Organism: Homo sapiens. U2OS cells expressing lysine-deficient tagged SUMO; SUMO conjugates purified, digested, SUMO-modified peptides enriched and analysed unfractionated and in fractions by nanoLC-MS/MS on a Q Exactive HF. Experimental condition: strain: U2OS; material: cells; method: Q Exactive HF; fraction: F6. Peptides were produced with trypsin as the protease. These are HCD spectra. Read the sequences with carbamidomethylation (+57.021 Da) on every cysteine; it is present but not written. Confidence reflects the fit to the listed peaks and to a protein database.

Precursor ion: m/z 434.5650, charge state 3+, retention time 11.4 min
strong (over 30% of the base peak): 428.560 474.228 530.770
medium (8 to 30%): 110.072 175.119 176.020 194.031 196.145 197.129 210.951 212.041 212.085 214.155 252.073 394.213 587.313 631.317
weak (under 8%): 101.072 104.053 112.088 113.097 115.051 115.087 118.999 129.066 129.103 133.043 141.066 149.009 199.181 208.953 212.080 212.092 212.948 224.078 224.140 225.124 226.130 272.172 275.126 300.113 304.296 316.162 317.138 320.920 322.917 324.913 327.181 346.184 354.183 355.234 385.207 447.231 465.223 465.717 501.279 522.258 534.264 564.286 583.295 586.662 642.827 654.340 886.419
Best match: QLLCRPSTGNR
Match probability: 99%
Modifications: only the fixed ones | Molecular formula: C52H92N20O17S | Calculated monoisotopic mass: 1300.6670 Da | Source protein: Terminal nucleotidyltransferase 4B (TENT4B, Q8NDF8) | Taxon: Homo sapiens | Observed mass: 1300.673 Da
Marked peaks: 101.072 a1 | 112.088 Imm-R-NH3 | 133.043 Imm-C(cam) | 175.119 y1 | 214.155 a2 | 224.140 b2-H2O | 225.124 b2-NH3 | 316.162 y6 2+ | 317.138 internal-CR | 327.181 b5-H2O 2+ | 346.184 y3 | 354.183 y9 3+ | 355.234 b3 | 385.207 y7-H2O 2+ | 394.213 y7 2+ | 428.560 parent-H2O 3+ | 447.231 y4 | 465.223 y8-H2O 2+ | 465.717 y8-NH3 2+ | 474.228 y8 2+ | 522.258 y9-NH3 2+ | 530.770 y9 2+ | 534.264 y5 | 564.286 b10 2+ | 587.313 y10 2+ | 631.317 y6 | 654.340 b5-NH3